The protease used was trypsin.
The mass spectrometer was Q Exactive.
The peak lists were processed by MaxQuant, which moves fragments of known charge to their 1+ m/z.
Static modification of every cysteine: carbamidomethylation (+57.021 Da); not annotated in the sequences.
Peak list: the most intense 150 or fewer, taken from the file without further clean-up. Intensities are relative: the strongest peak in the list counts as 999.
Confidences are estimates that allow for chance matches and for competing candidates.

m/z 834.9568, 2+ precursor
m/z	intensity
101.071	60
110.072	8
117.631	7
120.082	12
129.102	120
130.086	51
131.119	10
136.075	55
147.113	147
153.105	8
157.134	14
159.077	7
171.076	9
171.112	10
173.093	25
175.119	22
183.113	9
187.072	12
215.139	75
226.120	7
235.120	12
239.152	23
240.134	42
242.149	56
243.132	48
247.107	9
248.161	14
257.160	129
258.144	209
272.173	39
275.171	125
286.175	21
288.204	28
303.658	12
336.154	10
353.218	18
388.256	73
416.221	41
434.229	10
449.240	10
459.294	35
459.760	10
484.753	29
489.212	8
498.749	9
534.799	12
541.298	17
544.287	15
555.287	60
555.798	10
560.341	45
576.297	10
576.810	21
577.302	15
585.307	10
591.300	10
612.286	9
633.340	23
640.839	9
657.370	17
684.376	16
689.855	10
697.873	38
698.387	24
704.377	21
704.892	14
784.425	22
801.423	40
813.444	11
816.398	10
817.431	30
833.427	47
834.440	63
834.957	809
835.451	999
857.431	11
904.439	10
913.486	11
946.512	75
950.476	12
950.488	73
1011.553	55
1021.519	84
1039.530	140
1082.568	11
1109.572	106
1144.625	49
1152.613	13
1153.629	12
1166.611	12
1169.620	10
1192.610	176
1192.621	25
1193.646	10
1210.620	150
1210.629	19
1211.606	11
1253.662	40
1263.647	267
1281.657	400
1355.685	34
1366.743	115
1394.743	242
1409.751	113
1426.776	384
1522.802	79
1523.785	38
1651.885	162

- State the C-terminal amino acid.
  Lysine, i.e. K.

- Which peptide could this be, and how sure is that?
  LEPHRAELYTALQK (confident, 99%)

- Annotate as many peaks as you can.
  Imm-Q at 101.07, Imm-H at 110.07, y1-H2O at 129.10, y1-NH3 at 130.09, Imm-Y at 136.08, y1 at 147.11, int TA at 173.09, a2 at 215.14, int PH at 235.12, int LQ at 242.15, b2 at 243.13, y2-H2O at 257.16, y2-NH3 at 258.14, y2 at 275.17, int TAL at 286.18, int YTA at 336.15, y3 at 388.26, int LYTA at 449.24, y4 at 459.29, b9++ at 555.29, y5 at 560.34, int PHRAE at 591.30, b5 at 633.34, b12++ at 697.87, b6 at 704.38, y12-H2O++ at 704.89, b7-NH3 at 816.40, prec++ at 834.96, prec++ M+1 at 835.45, b8 at 946.51, b9 at 1109.57, b10-H2O at 1192.61, b10 at 1210.62, a11 at 1253.66, b11-H2O at 1263.65, b11 at 1281.66, a12 at 1366.74, b12 at 1394.74, y12-NH3 at 1409.75, y12 at 1426.78, b13 at 1522.80

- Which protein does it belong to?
  Apolipoprotein A-Ia (apoa1a, O42363), residues 117 to 130.